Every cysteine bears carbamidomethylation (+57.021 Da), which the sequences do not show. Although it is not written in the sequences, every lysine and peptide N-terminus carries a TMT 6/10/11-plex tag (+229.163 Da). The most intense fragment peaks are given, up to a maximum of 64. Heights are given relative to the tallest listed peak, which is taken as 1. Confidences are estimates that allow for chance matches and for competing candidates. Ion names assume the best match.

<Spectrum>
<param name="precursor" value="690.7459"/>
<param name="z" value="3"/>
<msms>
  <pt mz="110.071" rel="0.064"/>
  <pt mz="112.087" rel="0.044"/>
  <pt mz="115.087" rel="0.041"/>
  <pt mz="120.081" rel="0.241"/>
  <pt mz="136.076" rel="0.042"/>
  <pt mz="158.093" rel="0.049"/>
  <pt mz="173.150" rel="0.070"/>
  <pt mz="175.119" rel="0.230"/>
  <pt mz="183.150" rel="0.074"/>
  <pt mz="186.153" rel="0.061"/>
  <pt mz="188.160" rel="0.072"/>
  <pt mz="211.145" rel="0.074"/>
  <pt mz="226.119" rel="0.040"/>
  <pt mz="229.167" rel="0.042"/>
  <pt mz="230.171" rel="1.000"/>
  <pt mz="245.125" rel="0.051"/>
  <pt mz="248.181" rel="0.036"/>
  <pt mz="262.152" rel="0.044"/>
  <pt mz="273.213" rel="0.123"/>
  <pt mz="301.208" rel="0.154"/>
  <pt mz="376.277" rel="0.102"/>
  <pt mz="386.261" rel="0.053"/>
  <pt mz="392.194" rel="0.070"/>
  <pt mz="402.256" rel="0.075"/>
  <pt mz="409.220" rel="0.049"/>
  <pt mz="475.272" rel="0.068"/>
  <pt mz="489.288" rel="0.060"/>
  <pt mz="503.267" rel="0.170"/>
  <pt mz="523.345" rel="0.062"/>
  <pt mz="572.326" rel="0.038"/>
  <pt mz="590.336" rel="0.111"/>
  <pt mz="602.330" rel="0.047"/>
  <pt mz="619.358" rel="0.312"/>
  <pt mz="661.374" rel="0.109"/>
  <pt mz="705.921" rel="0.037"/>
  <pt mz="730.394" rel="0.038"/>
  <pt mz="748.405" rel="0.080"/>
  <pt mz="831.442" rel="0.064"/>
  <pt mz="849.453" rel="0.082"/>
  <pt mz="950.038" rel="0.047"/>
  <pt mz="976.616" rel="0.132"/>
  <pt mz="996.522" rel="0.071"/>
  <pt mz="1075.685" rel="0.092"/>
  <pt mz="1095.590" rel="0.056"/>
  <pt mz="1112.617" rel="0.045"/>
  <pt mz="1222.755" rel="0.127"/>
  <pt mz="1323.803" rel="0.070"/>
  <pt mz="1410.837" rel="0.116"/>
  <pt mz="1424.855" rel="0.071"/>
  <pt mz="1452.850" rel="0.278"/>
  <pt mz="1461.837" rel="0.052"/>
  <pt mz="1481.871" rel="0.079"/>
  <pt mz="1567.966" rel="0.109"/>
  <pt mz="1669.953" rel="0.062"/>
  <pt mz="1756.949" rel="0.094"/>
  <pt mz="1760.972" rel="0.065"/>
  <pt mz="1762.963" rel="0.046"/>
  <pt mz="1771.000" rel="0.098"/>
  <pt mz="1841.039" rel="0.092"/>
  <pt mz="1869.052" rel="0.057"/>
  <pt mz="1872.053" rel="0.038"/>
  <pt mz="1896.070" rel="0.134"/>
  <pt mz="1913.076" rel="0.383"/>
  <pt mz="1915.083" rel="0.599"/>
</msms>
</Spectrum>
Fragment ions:
mz,ion
376.277,y1 +K
523.345,y2 +F
1567.966,y9
503.267,b3 +SGE
475.272,a3
120.081,immonium F
230.171,cleaved tag
Call: SGEPQTFTLKFK 0.90
Modifications: only the fixed ones
Calculated monoisotopic mass: 2069.2130 Da
Mass error: +1.4 ppm
Explained intensity: 24%
Observed mass: 2069.216 Da
Residues whose order the peaks leave open: S1-E3, P4-K10

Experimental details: The sample comes from Homo sapiens. The sample: strain: iPSC line with NKX2-1 GFP and SFTPC tdTomato reporters; material: iPSC-derived alveolar epithelial type 2 cells; genotype: doxycycline-inducible KRAS G12D in AAVS1; extract: whole proteome; tmt mix: doxycycline vs vehicle. The sample was digested using trypsin. Which instrument? Q Exactive HF-X. Fragments with a clear isotope pattern were recalculated as singly charged ions.